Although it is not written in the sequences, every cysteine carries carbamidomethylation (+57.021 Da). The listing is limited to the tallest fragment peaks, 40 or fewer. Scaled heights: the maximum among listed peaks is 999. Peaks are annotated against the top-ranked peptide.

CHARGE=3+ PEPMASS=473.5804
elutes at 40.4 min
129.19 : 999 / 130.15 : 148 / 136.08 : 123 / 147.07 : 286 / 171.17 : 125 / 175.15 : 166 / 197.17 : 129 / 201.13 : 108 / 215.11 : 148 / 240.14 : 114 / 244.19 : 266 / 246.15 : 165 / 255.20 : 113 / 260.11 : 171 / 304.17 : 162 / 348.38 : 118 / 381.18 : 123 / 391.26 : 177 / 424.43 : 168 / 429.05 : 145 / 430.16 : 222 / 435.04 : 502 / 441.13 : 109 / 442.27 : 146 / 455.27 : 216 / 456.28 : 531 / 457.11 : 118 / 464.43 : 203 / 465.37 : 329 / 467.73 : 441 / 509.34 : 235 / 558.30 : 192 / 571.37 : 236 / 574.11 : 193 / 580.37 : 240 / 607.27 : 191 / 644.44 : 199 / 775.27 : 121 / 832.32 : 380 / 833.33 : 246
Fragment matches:
175.15 → y1
246.15 → y2
244.19 → y4^2+
558.30 → y5
348.38 → y6^2+
580.37 → y10^2+
644.44 → y11^2+
430.16 → y11^3+
260.11 → b2
442.27 → b4-18
467.73 → p-18^3+
136.08 → immonium Y
Best match: MKEAYTHAQIAR (95%)
Modifications: none | Chemical formula: C61H99N19O18S | Precursor mass error: +4.0 ppm | Intensity explained: 27% | Protein match: Serine/threonine-protein kinase ATR (Atr, Q9JKK8) | Location: 850-861 | Order not fixed by the main ion series: E3-T6, Q9-I10

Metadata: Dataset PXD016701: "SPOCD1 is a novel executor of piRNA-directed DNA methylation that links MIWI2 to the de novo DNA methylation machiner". The material is from Mus musculus. Sample details: material: foetal testis; time: embryonic day 16.5; genotype: Spocd1 HA-tagged (Spocd1HA/+); treatment: benzonase; extract: anti-HA immunoprecipitation. Cleaved with trypsin. Mass spectrometer Orbitrap Fusion Lumos, fragmentation HCD. Fragment m/z values are accurate only to about 0.5.